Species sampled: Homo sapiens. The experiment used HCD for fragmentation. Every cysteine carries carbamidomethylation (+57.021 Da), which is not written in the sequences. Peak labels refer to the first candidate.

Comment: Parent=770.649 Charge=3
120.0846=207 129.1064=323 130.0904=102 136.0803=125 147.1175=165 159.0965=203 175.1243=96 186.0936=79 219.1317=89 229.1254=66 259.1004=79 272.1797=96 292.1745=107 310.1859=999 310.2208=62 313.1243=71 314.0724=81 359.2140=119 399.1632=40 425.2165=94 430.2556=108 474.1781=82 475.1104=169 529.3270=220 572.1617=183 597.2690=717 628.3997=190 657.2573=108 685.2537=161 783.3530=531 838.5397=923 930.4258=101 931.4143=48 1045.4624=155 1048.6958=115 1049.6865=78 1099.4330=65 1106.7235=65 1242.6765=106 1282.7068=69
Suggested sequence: [+42.0106]-ECLSCIDCGKDFWGDDYK [0.60]
Measured neutral mass: 2308.925 Da